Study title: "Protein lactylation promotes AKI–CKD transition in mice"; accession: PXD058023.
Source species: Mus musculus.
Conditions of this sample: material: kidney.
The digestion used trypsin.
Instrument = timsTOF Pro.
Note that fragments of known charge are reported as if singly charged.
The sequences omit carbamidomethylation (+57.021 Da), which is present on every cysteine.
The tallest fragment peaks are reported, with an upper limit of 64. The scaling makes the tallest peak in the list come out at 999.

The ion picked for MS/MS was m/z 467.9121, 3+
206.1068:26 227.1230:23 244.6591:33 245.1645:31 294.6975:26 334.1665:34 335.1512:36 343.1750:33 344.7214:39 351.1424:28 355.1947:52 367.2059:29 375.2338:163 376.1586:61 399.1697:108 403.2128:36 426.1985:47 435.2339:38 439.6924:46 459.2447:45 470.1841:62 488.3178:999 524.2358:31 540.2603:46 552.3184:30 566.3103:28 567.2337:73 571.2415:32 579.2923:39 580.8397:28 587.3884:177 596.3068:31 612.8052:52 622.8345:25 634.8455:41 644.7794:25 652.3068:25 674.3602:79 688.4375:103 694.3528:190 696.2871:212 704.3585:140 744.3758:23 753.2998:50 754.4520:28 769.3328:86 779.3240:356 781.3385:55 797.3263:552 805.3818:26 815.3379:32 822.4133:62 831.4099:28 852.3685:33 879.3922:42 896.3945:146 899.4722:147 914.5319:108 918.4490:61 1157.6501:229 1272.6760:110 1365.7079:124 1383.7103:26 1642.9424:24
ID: EDDKPETVIK(lac)R - highly likely
Modified residues: lactylation on K10
Molecular formula: C59H100N16O23
Calculated mass: 1400.7147 Da
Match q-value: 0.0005
Protein: GTP:AMP phosphotransferase AK3, mitochondrial (Ak3, Q9WTP7)
Position in protein: 162-172
Taxon: Mus musculus
Order taken from the database: D3-K4, P5-E6, K10-R11
Peak identities:
375.2338,y2
488.3178,y3
244.6591,y3^2
587.3884,y4
688.4375,y5
344.7214,y5^2
914.5319,y7
1157.6501,y9
1272.6760,y10
815.3379,b7
470.1841,b4-H2O
567.2337,b5-H2O
696.2871,b6-H2O
797.3263,b7-H2O
399.1697,b7-H2O^2
896.3945,b8-H2O
355.1947,internal KPE